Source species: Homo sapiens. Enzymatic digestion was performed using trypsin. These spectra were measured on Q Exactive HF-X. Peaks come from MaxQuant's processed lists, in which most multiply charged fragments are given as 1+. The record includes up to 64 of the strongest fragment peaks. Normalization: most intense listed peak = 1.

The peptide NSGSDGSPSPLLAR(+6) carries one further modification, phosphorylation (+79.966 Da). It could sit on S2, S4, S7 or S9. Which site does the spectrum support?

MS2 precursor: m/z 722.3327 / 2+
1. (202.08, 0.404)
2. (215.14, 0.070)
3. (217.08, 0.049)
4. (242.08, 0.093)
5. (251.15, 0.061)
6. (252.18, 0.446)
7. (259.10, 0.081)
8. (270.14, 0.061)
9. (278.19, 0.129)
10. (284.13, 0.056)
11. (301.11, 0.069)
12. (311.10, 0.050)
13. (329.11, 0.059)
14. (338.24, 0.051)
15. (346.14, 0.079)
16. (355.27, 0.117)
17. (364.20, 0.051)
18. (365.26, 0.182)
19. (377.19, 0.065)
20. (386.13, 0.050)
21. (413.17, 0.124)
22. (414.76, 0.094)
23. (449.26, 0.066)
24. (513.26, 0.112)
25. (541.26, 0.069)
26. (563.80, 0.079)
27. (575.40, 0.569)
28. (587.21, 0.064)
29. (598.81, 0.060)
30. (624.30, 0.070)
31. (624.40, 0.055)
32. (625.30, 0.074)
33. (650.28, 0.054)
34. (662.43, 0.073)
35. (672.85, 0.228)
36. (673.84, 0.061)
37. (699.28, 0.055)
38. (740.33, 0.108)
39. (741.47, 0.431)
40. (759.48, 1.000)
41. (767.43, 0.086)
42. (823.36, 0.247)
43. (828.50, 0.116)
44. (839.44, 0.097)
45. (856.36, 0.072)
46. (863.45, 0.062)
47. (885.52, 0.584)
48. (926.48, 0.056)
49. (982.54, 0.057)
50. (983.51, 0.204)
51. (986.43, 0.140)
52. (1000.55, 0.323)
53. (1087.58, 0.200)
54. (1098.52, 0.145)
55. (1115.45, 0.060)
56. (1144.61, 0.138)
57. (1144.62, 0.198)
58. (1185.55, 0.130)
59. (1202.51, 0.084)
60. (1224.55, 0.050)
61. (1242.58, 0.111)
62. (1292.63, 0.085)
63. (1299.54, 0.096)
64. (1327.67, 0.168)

The peptide is NSGSDGS(ph)PSPLLAR(+6), with the modification on S7. y6 at 662.43 and y7 at 759.48 can be explained by S7 but not by S9. ion(s): b4 at 346.14, y9 at 983.51 and y10 at 1098.52 | fits: S7 | does not fit: S4. Compatible with b2 at 202.08, y9 at 983.51 and y10 at 1098.52: S7. Not compatible: S2.

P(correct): 95%
Ions assigned: 202.08 b2 | 242.08 b3-NH3 | 252.18 y2 | 259.10 b3 | 329.11 b4-NH3 | 346.14 b4 | 365.26 y3 | 414.76 y8-H3PO4^2 | 541.26 y10-NH3^2 | 575.40 y5 | 587.21 b7-H3PO4 | 662.43 y6 | 741.47 y7-H2O | 759.48 y7 | 828.50 y8-H3PO4 | 885.52 y9-H3PO4 | 926.48 y8 | 983.51 y9 | 1000.55 y10-H3PO4 | 1087.58 y11-H3PO4 | 1098.52 y10 | 1144.61 y12-H3PO4 | 1185.55 y11 | 1242.58 y12